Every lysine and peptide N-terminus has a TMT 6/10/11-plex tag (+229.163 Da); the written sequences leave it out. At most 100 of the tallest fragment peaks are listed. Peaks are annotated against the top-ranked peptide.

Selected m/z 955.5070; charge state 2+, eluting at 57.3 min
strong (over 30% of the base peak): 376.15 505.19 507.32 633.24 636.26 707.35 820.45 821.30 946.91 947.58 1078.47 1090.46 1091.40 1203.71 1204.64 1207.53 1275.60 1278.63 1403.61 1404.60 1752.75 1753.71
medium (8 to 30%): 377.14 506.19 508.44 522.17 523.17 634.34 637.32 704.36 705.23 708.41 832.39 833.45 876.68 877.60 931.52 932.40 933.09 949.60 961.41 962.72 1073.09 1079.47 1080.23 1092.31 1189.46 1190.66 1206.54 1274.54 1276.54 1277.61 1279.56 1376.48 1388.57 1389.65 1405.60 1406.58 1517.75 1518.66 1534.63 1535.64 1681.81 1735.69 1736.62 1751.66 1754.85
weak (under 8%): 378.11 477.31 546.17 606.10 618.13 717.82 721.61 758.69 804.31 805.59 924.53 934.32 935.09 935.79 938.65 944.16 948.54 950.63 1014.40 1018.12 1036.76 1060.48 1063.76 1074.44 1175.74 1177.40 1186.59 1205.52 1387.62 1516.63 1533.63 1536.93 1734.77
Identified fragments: y(1) +K at 376.15, y(2) +M at 507.32, y(3) +E at 636.26, y(4) +A at 707.35, y(5) +L at 820.45, y(7) +EE at 1078.47, y(8) +Q at 1206.54, y(9) +A at 1277.61, y(10) +Q at 1405.60, y(11) +Q at 1533.63, b(1) +F at 377.14, b(2) +Q at 505.19, b(3) +Q at 633.24, b(4) +A at 704.36, b(5) +Q at 832.39, b(6) +E at 961.41, b(7) +E at 1090.46, b(9) +LA at 1274.54, b(10) +E at 1403.61, b(11) +M at 1534.63, y(6)-H2O at 931.52, y(6)-NH3 at 932.40, y(7)-H2O at 1060.48, y(8)-NH3 at 1189.46, y(10)-H2O at 1387.62, y(10)-NH3 at 1388.57, b(8)-NH3 at 1186.59, a(2) at 477.31, a(5) at 804.31, parent-H2O++ at 946.91, b(1) isotope at 378.11, y(2) isotope at 508.44, b(3) isotope at 634.34, y(3) isotope at 637.32, y(4) isotope at 708.41, y(7) isotope at 1079.47, y(8)-NH3 isotope at 1190.66
Likeliest peptide: FQQAQEELAEMK, 0.99
PTMs: only the fixed ones
Molecular formula: C78[13C]8H138N18[15N]2O26S
Calculated monoisotopic mass: 1909.0021 Da
Mass error: -1.4 ppm
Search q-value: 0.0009
Protein match: Ankycorbin (RAI14, Q9P0K7)
Protein positions: 856-867
Taxon: Homo sapiens
Residues the ladder does not order: none

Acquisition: This sample is of Homo sapiens origin. Recorded for this sample: material: nuclear lysate; extract: streptavidin enrichment of biotin-tagged chromatin proteins. The peptides result from digestion with trypsin. Acquired on LTQ Orbitrap with CID. The fragment scans are low resolution (about ±0.5 m/z).